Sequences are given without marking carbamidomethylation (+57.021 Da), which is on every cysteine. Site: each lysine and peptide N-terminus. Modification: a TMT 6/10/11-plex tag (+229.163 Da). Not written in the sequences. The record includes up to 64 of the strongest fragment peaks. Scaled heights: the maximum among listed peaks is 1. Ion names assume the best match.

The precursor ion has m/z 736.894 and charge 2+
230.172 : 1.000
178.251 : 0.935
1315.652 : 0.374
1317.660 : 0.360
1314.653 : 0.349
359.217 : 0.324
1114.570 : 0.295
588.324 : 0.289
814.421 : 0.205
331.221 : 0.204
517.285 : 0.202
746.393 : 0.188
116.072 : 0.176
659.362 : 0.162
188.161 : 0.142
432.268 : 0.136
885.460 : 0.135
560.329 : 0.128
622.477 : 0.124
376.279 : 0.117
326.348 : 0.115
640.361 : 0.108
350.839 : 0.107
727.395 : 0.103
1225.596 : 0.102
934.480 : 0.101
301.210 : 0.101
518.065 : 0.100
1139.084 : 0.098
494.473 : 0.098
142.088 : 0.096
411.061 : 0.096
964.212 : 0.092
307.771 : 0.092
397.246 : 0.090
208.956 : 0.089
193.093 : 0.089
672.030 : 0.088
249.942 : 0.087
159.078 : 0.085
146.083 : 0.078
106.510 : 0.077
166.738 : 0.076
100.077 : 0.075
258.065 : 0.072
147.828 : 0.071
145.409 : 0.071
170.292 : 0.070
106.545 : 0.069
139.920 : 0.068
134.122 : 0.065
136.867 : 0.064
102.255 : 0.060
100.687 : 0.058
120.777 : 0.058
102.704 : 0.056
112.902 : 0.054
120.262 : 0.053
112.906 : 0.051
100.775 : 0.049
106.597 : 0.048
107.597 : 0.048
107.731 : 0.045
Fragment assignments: 376.279 y1; 640.361 y3; 727.395 y4; 814.421 y5; 885.460 y6; 1114.570 y9; 359.217 b1; 517.285 b3; 588.324 b4; 659.362 b5; 746.393 b6; 934.480 b8; 331.221 a1; 432.268 a2; 560.329 a4; 230.172 cleaved tag
Proposed peptides:
* ETGAASSTM[Dioxidation]K - probable
Elemental formula: C54[13C]8H107N13[15N]2O23S
Theoretical neutral mass: 1471.7594 Da
Matched intensity: 40%
Backbone bonds with an ion: 8 of 9
Source protein: Uncharacterized protein (Dhaf_2990, B8FYU0)
Residues: 37-46
Species: Desulfitobacterium hafniense
Neutral mass: 1471.773 Da
Order not fixed by the main ion series: T2-G3

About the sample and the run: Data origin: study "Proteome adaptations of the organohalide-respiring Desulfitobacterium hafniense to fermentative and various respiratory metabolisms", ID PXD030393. Species sampled: Desulfitobacterium hafniense DCB-2. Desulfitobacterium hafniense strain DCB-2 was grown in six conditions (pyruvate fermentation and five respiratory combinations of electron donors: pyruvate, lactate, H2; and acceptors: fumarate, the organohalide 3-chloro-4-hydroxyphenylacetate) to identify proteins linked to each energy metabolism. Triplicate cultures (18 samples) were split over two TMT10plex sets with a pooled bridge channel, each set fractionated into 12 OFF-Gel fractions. Conditions of this sample: strain: DCB-2; material: cells; extract: OFF-Gel peptide fraction; fraction: 07. Cleaved with trypsin. These are HCD spectra acquired on Orbitrap Fusion Lumos.